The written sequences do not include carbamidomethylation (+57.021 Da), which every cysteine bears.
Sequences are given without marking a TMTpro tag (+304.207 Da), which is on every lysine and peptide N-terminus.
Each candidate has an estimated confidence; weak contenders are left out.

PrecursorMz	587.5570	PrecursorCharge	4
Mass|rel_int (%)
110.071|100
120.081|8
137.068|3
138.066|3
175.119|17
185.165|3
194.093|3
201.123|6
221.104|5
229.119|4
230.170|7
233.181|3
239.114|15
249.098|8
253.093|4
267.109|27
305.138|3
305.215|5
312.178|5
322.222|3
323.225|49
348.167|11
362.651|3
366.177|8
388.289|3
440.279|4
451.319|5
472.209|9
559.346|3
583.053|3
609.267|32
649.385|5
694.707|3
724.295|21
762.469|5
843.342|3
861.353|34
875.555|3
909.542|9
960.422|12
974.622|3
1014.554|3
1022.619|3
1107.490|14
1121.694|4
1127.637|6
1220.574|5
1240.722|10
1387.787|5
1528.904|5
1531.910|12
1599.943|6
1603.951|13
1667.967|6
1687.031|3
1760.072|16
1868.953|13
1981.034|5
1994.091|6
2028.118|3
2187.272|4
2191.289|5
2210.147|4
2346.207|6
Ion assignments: 110.071: Imm-H; 120.081: Imm-F; 175.119: y1; 201.123: internal SL; 229.119: internal EV; 253.093: internal HD; 305.138: y4++; 305.215: cleaved tag; 312.178: y2; 362.651: y5++; 472.209: y3; 583.053: precursor-H2O++++; 609.267: y4; 724.295: y5; 843.342: y6-H2O; 861.353: y6; 960.422: y7; 1014.554: b7; 1107.490: y8; 1127.637: b8; 1220.574: y9; 1240.722: b9; 1387.787: b10
Best match: HEVIGSSLLFVHDHCHR
Estimated probability: 99%
Modifications: only the fixed ones | Calculated monoisotopic mass: 2346.1976 Da | Mass error: +0.5 ppm | Cleavages seen: 10 of 16 | Organism: Rattus norvegicus | Precursor neutral mass: 2346.199 Da | Order not fixed by the main ion series: H1-S7

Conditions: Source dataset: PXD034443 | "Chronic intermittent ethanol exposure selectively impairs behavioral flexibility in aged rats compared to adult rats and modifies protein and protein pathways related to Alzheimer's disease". The sample was prepared from Rattus norvegicus. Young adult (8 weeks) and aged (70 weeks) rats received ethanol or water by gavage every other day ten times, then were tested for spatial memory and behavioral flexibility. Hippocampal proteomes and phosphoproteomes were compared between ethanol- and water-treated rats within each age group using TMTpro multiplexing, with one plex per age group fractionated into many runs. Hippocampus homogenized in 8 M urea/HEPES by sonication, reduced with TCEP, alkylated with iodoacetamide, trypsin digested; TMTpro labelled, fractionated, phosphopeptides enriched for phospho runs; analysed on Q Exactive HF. Recorded for this sample: material: hippocampus; time: young adult (8 weeks old at start); tmt mix: ethanol gavage and water gavage rats; fraction: 7. Digested with trypsin. Instrument for these spectra: Q Exactive HF.